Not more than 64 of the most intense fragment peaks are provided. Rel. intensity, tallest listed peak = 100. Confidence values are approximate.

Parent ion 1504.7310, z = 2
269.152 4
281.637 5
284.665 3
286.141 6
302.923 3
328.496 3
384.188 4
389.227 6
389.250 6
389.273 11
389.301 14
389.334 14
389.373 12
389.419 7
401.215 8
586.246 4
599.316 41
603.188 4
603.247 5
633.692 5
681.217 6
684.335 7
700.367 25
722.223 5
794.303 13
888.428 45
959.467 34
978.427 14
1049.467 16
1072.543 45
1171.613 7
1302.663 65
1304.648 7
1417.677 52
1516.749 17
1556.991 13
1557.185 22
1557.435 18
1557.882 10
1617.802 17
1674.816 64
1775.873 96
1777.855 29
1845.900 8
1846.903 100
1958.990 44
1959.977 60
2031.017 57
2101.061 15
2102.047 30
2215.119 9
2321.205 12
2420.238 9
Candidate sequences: {"DMDFDGLLAALATGTVDMVLAGMTPTPER": "99%"}
Chemical formula: C129H210N32O44S3
Calculated monoisotopic mass: 3007.4341 Da
Error: +4.4 ppm
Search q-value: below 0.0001
Source protein: ABC transporter, substrate-binding protein, family 3 (FUT82_03680, A0A0B7GX12)
Residues whose order the peaks leave open: D1-G6, G22-M23, P25-T26, P27-R29
Matched peaks:
int. DGL: 286.141
y3-NH3+: 384.188
y3+: 401.215
y5+: 599.316
b6+: 681.217
y6+: 700.367
b7+: 794.303
y8+: 888.428
y9+: 959.467
b9+: 978.427
b10+: 1049.467
y10+: 1072.543
y11+: 1171.613
y12+: 1302.663
y13+: 1417.677
y14+: 1516.749
y15+: 1617.802
y16+: 1674.816
y17+: 1775.873
y18+: 1846.903
y19+: 1959.977
y20+: 2031.017
y21+: 2102.047
y22+: 2215.119

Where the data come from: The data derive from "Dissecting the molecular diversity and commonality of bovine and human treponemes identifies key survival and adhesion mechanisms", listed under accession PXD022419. Experimental condition: organism: Treponema phagedenis; material: cell pellet. Enzyme used for proteolysis: trypsin. These spectra were measured on Q Exactive.